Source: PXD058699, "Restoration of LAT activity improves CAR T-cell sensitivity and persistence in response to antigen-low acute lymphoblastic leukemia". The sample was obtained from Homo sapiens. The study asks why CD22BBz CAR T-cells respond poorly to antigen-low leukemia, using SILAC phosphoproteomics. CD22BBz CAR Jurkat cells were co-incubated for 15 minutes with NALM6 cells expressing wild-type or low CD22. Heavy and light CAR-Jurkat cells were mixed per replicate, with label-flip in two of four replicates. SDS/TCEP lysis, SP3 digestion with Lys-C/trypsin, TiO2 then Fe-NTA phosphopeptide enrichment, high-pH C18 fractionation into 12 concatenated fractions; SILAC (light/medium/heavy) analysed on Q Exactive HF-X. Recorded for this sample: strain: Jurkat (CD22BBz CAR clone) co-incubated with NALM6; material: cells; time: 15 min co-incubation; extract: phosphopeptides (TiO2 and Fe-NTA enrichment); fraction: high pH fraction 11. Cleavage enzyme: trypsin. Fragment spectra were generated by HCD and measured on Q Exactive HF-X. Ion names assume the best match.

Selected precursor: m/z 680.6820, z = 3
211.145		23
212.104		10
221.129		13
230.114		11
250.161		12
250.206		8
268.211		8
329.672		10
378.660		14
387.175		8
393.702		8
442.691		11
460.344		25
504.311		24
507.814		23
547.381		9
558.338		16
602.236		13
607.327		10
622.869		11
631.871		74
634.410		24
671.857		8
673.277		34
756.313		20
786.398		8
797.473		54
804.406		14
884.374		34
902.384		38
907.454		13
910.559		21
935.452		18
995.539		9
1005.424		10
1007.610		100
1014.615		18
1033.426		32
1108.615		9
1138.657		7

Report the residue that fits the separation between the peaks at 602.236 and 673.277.
The spacing of 71.041 matches alanine (A), whose residue mass is 71.037.

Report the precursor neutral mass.
Result 2039.024 Da; calc: (m/z − 1.00728) × 3.

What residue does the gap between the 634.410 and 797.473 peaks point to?
Peak-to-peak difference 163.063; matches tyrosine (Y), residue mass 163.063.

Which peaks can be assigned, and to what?
250.206 (y2 +VK[+4.0251]) | 460.344 (y4 +PI) | 547.381 (y5 +S) | 634.410 (y6 +S) | 797.473 (y7 +Y) | 910.559 (y8 +L) | 1007.610 (y9 +P) | 504.311 (y9^2+) | 1138.657 (y10 +M) | 250.161 (b2 +R[+6.0201]S) | 602.236 (b5 +S[+79.9663]QG) | 673.277 (b6 +A) | 902.384 (b8 +TQ) | 1033.426 (b9 +M) | 756.313 (b7-H2O) | 378.660 (b7-H2O^2+) | 804.406 (b8-H3PO4) | 884.374 (b8-H2O) | 442.691 (b8-H2O^2+) | 935.452 (b9-H3PO4) | 1005.424 (a9) | 211.145 (PL internal) | 212.104 (TQ-H2O internal) | 230.114 (TQ internal)

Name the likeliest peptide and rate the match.
  R[+6.0201]SS[+79.9663]QGATQMPLYSSPIVK[+4.0251], probability 85%
  R[+6.0201]S[+79.9663]SQGATQMPLYSSPIVK[+4.0251], probability 15%

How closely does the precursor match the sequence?
The calculated m/z comes out at 680.6791, for an error of +4.2 ppm.

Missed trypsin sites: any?
No site was missed.

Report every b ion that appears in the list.
b2, b5, b6, b8 and b9.